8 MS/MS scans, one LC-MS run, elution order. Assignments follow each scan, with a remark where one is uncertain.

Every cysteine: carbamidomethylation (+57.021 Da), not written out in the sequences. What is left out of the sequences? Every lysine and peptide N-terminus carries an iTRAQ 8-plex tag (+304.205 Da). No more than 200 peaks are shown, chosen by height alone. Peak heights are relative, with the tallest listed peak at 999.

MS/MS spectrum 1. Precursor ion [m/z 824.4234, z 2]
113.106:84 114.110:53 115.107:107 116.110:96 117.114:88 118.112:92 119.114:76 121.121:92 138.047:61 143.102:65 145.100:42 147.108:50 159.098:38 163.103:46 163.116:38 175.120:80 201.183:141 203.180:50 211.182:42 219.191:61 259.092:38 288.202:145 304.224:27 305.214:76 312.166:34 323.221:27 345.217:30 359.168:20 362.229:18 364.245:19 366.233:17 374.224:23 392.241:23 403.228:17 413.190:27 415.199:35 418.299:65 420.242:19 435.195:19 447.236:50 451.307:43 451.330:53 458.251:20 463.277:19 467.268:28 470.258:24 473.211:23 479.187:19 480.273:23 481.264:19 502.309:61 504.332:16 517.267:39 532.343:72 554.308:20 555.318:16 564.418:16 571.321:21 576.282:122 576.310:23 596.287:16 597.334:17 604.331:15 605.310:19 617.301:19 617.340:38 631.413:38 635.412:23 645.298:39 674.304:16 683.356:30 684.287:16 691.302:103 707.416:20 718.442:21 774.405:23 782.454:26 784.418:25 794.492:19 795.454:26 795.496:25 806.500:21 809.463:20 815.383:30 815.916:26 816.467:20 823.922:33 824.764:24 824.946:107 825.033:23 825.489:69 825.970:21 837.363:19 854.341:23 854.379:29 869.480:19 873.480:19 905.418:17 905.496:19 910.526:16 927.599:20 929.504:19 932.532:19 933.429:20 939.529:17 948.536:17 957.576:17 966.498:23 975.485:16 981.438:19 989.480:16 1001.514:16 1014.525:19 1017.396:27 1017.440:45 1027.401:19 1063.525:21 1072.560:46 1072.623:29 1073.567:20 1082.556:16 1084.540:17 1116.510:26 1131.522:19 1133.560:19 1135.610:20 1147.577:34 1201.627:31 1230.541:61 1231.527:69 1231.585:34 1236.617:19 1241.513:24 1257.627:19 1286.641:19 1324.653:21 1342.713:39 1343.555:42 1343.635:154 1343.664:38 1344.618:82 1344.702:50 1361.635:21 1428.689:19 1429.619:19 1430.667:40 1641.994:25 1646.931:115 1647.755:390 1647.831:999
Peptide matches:
1) INVYYN(deam)EASGGR - very strong
Mods: deamidation on N6; Theoretical neutral mass: 1646.8207 Da; Matched intensity: 24%; Precursor neutral mass: 1646.832 Da
Fragment matches: 113.106 -> reporter ion, 114.110 -> reporter ion, 115.107 -> reporter ion, 116.110 -> reporter ion, 117.114 -> reporter ion, 118.112 -> reporter ion, 119.114 -> reporter ion, 121.121 -> reporter ion, 175.120 -> y1, 305.214 -> whole tag, 359.168 -> y4-NH3, 418.299 -> b1, 447.236 -> y5, 532.343 -> b2, 576.282 -> y6, 631.413 -> b3, 691.302 -> y7, 794.492 -> b4, 815.916 -> p-NH3++, 854.379 -> y8, 939.529 -> b5-H2O, 1017.440 -> y9, 1072.560 -> b6, 1073.567 -> b6 M+1, 1116.510 -> y10, 1201.627 -> b7, 1230.541 -> y11

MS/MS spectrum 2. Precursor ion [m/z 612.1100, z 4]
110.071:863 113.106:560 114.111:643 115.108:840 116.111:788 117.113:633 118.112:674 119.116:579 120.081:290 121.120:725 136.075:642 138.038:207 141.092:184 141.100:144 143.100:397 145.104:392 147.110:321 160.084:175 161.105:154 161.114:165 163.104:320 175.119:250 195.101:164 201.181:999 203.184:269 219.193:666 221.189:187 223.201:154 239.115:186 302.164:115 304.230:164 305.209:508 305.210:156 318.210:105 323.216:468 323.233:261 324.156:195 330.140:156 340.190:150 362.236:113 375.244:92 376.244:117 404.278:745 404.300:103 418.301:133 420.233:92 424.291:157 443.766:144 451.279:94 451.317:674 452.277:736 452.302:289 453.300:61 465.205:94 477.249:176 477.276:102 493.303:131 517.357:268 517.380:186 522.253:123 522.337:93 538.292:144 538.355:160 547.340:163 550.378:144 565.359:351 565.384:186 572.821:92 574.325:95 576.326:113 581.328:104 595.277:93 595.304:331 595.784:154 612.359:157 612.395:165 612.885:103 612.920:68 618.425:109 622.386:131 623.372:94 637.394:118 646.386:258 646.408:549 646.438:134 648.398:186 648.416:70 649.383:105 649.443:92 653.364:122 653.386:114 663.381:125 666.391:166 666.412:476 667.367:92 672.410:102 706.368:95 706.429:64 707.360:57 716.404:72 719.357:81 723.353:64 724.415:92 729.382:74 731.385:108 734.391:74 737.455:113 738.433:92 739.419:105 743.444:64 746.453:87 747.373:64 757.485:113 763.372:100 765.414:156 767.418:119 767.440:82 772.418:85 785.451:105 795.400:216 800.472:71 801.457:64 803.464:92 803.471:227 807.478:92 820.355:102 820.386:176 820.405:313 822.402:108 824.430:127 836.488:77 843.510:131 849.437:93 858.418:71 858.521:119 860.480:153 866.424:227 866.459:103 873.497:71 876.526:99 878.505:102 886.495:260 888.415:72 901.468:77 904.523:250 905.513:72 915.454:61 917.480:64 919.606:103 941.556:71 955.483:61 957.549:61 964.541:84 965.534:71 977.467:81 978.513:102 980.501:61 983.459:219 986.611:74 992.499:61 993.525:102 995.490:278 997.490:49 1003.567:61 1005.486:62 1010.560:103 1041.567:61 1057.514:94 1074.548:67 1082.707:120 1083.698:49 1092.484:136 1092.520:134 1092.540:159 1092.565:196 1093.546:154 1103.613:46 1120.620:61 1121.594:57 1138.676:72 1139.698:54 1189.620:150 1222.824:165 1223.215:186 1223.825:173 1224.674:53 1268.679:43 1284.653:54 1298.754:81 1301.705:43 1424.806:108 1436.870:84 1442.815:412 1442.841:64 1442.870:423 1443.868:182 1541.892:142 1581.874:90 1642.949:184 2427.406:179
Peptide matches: none found
Precursor neutral mass: 2444.411 Da

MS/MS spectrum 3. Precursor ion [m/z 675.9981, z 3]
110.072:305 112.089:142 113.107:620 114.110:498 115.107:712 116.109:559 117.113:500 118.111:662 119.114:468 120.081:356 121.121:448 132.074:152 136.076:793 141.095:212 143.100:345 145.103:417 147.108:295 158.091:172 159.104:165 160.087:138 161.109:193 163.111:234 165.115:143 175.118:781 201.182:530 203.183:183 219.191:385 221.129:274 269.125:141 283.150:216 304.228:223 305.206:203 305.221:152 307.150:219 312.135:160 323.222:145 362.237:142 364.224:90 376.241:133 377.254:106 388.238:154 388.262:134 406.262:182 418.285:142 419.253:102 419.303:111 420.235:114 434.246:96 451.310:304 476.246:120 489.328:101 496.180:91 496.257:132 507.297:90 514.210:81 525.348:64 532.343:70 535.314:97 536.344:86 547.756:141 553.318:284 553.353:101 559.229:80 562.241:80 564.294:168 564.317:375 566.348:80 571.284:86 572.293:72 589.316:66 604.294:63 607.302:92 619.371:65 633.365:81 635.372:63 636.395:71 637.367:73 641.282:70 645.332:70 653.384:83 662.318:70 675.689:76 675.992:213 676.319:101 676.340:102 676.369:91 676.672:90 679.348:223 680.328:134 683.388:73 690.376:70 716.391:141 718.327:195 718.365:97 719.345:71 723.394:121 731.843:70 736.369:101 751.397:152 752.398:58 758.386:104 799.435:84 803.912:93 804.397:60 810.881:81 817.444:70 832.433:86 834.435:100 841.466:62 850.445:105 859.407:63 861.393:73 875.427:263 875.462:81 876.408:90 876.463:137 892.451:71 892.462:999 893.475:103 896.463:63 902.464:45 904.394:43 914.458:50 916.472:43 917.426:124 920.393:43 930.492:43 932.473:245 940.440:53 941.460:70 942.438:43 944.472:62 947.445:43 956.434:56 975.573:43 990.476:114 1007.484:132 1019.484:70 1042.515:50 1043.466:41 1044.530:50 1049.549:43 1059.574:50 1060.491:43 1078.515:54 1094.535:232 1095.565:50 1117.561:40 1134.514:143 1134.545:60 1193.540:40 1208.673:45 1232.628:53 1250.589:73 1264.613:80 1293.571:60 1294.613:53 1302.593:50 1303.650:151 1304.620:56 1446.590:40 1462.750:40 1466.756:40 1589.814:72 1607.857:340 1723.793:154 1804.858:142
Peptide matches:
1) TFYTDSN(deam)GRDFIER - very strong
Mods: deamidation on N7; Theoretical neutral mass: 2024.9746 Da; Matched intensity: 40%; Precursor neutral mass: 2024.972 Da
Fragment matches: 113.107 -> reporter ion, 114.110 -> reporter ion, 115.107 -> reporter ion, 116.109 -> reporter ion, 117.113 -> reporter ion, 118.111 -> reporter ion, 119.114 -> reporter ion, 121.121 -> reporter ion, 136.076 -> Y immonium, 158.091 -> y1-NH3, 175.118 -> y1, 406.262 -> b1, 535.314 -> b2-H2O, 547.756 -> y9++, 553.318 -> b2, 564.317 -> y4, 662.318 -> y5-NH3, 679.348 -> y5, 716.391 -> b3, 731.843 -> b10++, 799.435 -> b4-H2O, 810.881 -> y13++, 817.444 -> b4, 875.427 -> y7-NH3, 892.462 -> y7, 914.458 -> b5-H2O, 917.426 -> b13-H2O++, 932.473 -> b5, 990.476 -> y8-NH3, 1007.484 -> y8, 1019.484 -> b6, 1094.535 -> y9, 1134.514 -> b7, 1293.571 -> y11-NH3

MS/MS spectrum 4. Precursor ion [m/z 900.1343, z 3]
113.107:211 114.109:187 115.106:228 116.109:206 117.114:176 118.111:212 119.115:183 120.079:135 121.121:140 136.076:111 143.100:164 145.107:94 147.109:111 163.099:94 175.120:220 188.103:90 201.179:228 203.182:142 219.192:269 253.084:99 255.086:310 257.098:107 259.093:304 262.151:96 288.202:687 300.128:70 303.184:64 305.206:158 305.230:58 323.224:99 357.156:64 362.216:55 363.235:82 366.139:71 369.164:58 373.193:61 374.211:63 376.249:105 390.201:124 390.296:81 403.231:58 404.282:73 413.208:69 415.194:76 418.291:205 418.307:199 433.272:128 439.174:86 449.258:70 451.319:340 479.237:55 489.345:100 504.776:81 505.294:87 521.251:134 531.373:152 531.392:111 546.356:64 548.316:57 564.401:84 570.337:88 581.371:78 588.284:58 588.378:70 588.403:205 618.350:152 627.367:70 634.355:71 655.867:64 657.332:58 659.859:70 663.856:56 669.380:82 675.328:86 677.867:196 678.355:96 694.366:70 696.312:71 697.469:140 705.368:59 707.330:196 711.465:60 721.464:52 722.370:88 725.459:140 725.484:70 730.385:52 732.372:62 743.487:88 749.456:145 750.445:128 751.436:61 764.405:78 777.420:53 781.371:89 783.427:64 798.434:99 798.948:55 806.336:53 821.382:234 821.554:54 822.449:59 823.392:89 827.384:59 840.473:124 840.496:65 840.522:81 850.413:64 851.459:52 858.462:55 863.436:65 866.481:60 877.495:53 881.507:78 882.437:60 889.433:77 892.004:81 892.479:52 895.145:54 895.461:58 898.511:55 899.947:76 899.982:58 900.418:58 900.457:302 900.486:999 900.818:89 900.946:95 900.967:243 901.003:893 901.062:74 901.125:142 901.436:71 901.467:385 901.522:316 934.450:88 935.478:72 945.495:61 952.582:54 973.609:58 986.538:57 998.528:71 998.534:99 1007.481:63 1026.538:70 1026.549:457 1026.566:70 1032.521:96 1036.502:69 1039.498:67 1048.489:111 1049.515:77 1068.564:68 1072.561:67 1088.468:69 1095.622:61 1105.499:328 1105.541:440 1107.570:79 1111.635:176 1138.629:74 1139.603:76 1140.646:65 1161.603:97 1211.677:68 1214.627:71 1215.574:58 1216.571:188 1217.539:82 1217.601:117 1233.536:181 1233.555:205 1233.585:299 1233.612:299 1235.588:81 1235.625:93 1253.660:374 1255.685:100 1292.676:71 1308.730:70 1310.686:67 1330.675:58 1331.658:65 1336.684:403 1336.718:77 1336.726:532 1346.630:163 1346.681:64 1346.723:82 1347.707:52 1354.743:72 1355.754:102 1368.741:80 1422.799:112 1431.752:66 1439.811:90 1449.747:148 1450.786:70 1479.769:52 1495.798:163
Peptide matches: not identified
Precursor neutral mass: 2697.381 Da

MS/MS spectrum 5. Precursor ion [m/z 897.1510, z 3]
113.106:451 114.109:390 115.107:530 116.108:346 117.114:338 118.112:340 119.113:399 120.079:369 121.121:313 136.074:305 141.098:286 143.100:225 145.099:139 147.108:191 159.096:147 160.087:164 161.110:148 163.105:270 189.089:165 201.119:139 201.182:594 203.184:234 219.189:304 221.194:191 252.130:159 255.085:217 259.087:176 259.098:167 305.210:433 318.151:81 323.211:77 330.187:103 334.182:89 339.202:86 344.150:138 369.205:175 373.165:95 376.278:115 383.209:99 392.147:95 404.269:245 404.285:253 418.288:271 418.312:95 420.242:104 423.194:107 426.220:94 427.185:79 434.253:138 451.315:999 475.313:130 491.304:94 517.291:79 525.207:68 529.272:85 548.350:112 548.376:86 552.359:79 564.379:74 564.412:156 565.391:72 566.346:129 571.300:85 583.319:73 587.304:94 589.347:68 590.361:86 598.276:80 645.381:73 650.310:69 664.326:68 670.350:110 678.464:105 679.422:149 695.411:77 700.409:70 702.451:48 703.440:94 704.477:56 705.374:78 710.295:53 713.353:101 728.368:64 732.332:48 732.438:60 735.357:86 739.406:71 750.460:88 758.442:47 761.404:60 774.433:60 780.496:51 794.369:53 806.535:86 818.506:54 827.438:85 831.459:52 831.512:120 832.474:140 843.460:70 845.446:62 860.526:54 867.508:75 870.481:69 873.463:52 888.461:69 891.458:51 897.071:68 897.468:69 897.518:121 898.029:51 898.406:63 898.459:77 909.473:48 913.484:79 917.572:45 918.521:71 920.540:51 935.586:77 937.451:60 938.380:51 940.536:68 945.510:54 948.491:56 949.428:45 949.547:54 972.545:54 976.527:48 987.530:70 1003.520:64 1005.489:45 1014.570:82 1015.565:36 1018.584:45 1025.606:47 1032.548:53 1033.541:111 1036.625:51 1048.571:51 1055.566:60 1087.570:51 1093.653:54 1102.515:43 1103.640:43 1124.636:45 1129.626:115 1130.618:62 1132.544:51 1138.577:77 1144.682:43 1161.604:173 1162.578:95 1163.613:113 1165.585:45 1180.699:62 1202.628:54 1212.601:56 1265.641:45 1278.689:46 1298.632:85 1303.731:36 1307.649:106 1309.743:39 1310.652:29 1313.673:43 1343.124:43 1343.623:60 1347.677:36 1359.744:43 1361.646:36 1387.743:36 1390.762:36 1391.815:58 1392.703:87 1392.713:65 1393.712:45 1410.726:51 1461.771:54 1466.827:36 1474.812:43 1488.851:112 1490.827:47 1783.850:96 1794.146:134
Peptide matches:
1) VAN(deam)IESGGEFTVSSAEEIIK - strong
Mods: deamidation on N3; Theoretical neutral mass: 2688.4319 Da; Matched intensity: 27%; Precursor neutral mass: 2688.431 Da
Fragment matches: 113.106 -> reporter ion, 114.109 -> reporter ion, 115.107 -> reporter ion, 116.108 -> reporter ion, 117.114 -> reporter ion, 118.112 -> reporter ion, 119.113 -> reporter ion, 121.121 -> reporter ion, 404.285 -> b1, 451.315 -> y1, 475.313 -> b2, 564.412 -> y2, 703.440 -> b4, 806.535 -> y4, 832.474 -> b5, 917.572 -> y5-H2O, 935.586 -> y5, 976.527 -> b7, 1033.541 -> b8, 1093.653 -> y7, 1162.578 -> b9, 1180.699 -> y8, 1392.703 -> b11-H2O, 1393.712 -> b11-H2O M+1, 1410.726 -> b11

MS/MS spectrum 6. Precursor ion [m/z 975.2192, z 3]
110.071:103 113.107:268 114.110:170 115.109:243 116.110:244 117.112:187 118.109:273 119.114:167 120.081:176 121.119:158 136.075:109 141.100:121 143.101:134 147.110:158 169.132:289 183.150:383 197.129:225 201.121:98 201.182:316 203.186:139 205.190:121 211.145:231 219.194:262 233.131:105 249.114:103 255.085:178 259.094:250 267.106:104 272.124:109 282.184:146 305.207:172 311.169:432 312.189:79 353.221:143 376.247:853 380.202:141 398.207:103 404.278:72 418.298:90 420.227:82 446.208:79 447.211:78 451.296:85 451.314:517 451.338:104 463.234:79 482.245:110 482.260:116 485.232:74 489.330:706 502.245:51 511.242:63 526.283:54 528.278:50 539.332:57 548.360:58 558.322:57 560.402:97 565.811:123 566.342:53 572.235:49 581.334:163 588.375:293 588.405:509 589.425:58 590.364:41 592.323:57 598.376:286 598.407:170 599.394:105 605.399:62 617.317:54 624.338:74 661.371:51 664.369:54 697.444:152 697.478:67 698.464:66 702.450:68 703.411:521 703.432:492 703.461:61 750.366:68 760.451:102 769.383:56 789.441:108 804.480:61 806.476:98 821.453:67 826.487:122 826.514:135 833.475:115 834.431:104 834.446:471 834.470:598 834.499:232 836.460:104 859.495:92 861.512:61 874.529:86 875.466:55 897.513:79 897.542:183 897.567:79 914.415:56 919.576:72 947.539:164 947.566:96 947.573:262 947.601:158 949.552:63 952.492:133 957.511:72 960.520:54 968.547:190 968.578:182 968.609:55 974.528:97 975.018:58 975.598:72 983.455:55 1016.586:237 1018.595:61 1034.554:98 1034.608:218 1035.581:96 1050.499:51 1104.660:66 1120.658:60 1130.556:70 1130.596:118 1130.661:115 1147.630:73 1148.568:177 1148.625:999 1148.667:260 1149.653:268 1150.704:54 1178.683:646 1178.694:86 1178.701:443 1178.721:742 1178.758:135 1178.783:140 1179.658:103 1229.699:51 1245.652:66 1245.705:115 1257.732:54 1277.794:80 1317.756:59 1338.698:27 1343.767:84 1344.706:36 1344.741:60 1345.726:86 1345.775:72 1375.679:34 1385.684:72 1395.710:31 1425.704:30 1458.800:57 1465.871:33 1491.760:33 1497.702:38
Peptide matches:
1) ALVN(deam)MISNPVNSTVPIAAEVFK - very strong
Mods: deamidation on N4; Theoretical neutral mass: 2922.6350 Da; Matched intensity: 39%; Precursor neutral mass: 2922.636 Da
Fragment matches: 113.107 -> reporter ion, 114.110 -> reporter ion, 115.109 -> reporter ion, 116.110 -> reporter ion, 117.112 -> reporter ion, 118.109 -> reporter ion, 119.114 -> reporter ion, 121.119 -> reporter ion, 272.124 -> int. AAE, 282.184 -> int. PIA, 311.169 -> int. NPV, 353.221 -> int. PIAA, 376.247 -> b1, 446.208 -> int. MISN, 451.314 -> y1, 482.260 -> int. PIAAE, 489.330 -> b2, 560.402 -> a3, 581.334 -> y8-NH3++, 588.405 -> b3, 598.376 -> y2, 697.444 -> y3, 703.432 -> b4, 806.476 -> a5, 826.487 -> y4, 834.470 -> b5, 897.542 -> y5, 947.566 -> b6, 968.578 -> y6, 1016.586 -> b7-H2O, 1130.596 -> b8-H2O, 1148.625 -> b8, 1178.701 -> y8, 1245.705 -> b9, 1277.794 -> y9, 1344.741 -> b10, 1458.800 -> b11, 1465.871 -> y11

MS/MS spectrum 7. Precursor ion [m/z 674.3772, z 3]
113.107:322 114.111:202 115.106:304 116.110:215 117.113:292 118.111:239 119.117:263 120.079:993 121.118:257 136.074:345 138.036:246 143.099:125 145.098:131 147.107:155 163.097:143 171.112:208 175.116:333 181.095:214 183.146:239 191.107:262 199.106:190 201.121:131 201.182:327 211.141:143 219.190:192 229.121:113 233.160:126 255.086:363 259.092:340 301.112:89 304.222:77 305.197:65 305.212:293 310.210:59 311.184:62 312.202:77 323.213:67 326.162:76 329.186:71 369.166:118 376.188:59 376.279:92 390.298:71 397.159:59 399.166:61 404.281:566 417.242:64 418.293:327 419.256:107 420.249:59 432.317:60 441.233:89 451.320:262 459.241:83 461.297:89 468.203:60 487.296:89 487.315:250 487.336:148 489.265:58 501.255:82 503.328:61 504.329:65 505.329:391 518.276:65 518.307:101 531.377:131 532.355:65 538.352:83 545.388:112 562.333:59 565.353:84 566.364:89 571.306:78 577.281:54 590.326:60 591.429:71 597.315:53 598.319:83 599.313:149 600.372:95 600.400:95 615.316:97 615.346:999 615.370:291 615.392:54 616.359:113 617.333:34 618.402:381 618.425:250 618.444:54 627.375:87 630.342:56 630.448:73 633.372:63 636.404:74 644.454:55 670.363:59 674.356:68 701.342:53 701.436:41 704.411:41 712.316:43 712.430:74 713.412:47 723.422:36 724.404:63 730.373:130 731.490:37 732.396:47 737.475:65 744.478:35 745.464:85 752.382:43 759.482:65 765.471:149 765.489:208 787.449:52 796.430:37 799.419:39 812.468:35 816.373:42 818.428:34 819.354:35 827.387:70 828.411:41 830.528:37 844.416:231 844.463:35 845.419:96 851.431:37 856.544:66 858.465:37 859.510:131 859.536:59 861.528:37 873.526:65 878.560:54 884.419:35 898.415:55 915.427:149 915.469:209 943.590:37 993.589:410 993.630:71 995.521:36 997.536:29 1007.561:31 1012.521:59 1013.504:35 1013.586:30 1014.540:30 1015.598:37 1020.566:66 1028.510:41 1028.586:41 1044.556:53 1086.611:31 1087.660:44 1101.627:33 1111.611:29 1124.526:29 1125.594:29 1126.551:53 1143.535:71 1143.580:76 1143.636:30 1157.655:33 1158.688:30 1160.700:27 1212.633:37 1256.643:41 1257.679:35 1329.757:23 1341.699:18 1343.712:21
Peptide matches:
1) VTLFLN(deam)LANDPTIER - very strong
Mods: deamidation on N6; Theoretical neutral mass: 2020.1148 Da; Matched intensity: 36%; Precursor neutral mass: 2020.110 Da
Fragment matches: 113.107 -> reporter ion, 114.111 -> reporter ion, 115.106 -> reporter ion, 116.110 -> reporter ion, 117.113 -> reporter ion, 118.111 -> reporter ion, 119.117 -> reporter ion, 121.118 -> reporter ion, 175.116 -> y1, 301.112 -> int. AND, 305.212 -> whole tag, 376.188 -> int. FLN(deam), 376.279 -> a1, 404.281 -> b1, 417.242 -> y3, 441.233 -> int. PTIE, 487.315 -> b2-H2O, 505.329 -> b2, 598.319 -> y5-NH3, 600.400 -> b3-H2O, 615.346 -> y5, 618.402 -> b3, 730.373 -> y6, 765.489 -> b4, 827.387 -> y7-NH3, 844.416 -> y7, 845.419 -> y7 M+1, 878.560 -> b5, 898.415 -> y8-NH3, 915.469 -> y8, 993.589 -> b6, 1126.551 -> y10-NH3, 1143.580 -> y10, 1160.700 -> b8-NH3, 1256.643 -> y11

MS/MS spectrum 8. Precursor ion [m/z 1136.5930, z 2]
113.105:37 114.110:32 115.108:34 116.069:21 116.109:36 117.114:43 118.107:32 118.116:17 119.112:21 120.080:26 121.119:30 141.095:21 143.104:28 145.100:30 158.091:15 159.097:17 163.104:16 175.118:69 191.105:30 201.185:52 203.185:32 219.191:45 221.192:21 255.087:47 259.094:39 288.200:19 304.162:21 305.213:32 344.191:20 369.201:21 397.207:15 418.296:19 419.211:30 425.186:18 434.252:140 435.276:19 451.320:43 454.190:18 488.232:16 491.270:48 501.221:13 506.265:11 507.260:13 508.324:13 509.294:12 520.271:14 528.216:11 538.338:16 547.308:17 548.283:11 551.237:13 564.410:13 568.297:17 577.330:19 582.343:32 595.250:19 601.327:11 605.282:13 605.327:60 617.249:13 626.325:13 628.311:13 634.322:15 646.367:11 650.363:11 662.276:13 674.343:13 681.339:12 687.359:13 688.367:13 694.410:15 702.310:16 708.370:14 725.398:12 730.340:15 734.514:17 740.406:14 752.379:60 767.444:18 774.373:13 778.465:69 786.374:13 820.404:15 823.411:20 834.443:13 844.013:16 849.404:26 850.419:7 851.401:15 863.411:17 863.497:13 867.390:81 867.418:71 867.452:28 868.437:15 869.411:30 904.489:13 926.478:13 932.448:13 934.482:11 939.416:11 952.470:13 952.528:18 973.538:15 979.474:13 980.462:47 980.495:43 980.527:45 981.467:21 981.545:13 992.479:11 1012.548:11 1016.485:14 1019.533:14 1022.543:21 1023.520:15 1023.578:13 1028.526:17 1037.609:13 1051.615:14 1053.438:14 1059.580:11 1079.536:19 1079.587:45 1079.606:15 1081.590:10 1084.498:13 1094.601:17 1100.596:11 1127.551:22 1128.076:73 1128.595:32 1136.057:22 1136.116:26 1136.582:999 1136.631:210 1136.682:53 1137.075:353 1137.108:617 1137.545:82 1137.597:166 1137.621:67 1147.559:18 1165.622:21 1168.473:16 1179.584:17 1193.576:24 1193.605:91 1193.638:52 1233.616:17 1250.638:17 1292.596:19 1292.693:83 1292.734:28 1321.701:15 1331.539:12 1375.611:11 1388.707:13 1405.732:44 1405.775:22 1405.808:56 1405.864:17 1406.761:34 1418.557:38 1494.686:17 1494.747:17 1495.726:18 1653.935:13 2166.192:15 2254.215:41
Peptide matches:
1) EGNFDLVGNN(-nh3)FPVFFIR - weak
2) EGNFDLVGN(-nh3)NFPVFFIR - very weak
Positional isomers that this scan does not fully resolve.
Precursor neutral mass: 2271.171 Da
Fragment matches, taking the likeliest candidate: 113.105 -> reporter ion, 114.110 -> reporter ion, 115.108 -> reporter ion, 116.109 -> reporter ion, 117.114 -> reporter ion, 118.107 -> reporter ion, 118.116 -> reporter ion, 119.112 -> reporter ion, 121.119 -> reporter ion, 158.091 -> y1-NH3, 175.118 -> y1, 288.200 -> y2, 305.213 -> whole tag, 434.252 -> b1, 435.276 -> y3, 491.270 -> b2, 577.330 -> a3, 582.343 -> y4, 605.327 -> b3, 752.379 -> b4, 778.465 -> y6, 834.443 -> y14++, 849.404 -> b5-H2O, 867.418 -> b5, 980.495 -> b6, 1022.543 -> y8, 1079.587 -> b7, 1128.076 -> p-NH3++, 1193.605 -> y10, 1233.616 -> b9-NH3, 1250.638 -> b9, 1292.693 -> y11, 1405.775 -> y12, 1494.747 -> b11

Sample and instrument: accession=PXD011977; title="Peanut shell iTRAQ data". The sample comes from Arachis hypogaea. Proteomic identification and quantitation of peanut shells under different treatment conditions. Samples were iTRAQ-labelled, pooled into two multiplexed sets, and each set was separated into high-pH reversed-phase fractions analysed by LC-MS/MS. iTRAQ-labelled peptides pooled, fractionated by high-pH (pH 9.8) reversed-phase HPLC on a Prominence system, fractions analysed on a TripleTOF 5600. Experimental condition: run type: fraction series; material: shell; extract: high-pH reversed-phase peptide fraction; itraq channels: mixed treatment conditions. Digested with trypsin. Mass spectrometer: TripleTOF 5600.